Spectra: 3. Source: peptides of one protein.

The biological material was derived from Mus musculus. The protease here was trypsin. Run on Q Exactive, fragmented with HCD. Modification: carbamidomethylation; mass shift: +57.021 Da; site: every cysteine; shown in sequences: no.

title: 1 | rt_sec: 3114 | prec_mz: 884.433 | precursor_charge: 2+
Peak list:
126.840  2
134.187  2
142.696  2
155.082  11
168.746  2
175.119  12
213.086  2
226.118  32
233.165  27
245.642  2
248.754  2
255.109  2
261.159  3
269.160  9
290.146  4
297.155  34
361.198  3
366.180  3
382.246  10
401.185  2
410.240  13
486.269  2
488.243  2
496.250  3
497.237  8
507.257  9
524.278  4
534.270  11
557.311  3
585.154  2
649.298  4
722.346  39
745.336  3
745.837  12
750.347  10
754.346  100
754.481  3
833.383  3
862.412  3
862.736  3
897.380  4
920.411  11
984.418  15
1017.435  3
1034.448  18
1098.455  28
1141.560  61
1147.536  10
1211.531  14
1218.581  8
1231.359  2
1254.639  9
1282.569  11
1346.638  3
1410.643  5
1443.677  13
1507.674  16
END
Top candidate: FIPGAALNSM(ox)TDMLDR, high, 90%
Annotated peaks:
155.082 int(PG)
175.119 y1
226.118 int(PGA)
233.165 a2
261.159 b2
290.146 y2
297.155 int(PGAA)
410.240 int(PGAAL)
486.269 b5
534.270 y4
557.311 b6
649.298 y5
722.346 y14-64(2+)
745.336 y14-18(2+)
745.837 y14-17(2+)
750.347 y6
754.346 y14(2+)
833.383 y7-64
897.380 y7
920.411 y8-64
984.418 y8
1098.455 y9
1147.536 y10-64
1211.531 y10
1218.581 y11-64
1282.569 y11
1346.638 y13-64
1410.643 y13
1507.674 y14

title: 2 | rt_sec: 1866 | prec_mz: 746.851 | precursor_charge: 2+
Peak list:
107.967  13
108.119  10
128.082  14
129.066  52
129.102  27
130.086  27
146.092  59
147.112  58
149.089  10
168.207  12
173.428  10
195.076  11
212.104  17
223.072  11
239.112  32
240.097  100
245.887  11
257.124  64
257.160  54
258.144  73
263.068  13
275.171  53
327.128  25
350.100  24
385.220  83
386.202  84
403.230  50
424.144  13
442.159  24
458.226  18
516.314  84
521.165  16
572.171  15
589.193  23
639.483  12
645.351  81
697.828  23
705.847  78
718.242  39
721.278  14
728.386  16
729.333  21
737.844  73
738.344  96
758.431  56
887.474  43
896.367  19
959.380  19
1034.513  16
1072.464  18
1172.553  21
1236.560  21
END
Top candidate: QQSDM(ox)ELEIQQK, very high, 99%
Annotated peaks:
129.102 y1-18
130.086 y1-17
147.112 y1
239.112 b2-18
240.097 b2-17
257.124 b2
257.160 y2-18
258.144 y2-17
263.068 int(DM(ox))
275.171 y2
327.128 b3-17
350.100 int(SDM(ox))
385.220 y3-18
386.202 y3-17
403.230 y3
442.159 b4-17
516.314 y4
589.193 b5-17
645.351 y5
718.242 b6-17
737.844 precursor-18(2+)
738.344 precursor-17(2+)
758.431 y6
887.474 y7
959.380 b8-18
1034.513 y8
1072.464 b9-18
1236.560 y10

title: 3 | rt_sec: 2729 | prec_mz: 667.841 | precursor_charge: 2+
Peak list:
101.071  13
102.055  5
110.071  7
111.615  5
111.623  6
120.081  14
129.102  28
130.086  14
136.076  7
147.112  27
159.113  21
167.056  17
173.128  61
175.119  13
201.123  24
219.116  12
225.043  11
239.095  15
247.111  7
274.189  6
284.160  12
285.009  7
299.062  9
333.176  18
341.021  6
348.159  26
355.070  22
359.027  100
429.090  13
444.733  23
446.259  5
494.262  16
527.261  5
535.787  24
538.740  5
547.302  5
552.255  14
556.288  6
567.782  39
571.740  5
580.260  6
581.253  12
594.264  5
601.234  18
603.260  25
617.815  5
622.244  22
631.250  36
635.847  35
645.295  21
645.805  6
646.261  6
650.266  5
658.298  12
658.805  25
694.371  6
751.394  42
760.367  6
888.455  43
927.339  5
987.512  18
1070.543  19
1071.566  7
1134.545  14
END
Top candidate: TVM(ox)VHGFTLGEK, very high, 99%
Annotated peaks:
102.055 Imm-E
110.071 Imm-H
120.081 Imm-F
129.102 y1-18
130.086 y1-17
147.112 y1
173.128 a2
201.123 b2
284.160 b3-64
333.176 y3
348.159 b3
444.733 y8(2+)
446.259 y4
494.262 y9(2+)
535.787 y10-64(2+)
547.302 y5
567.782 y10(2+)
694.371 y6
751.394 y7
888.455 y8
987.512 y9
1134.545 y10

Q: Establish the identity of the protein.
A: Isoleucine--tRNA ligase, mitochondrial (Iars2, Q8BIJ6).

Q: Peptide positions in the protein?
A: QQSDMELEIQQK (79-90), FIPGAALNSMTDMLDR (501-516), TVMVHGFTLGEK (650-661).

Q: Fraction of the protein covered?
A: 40 of 1012 residues (4%).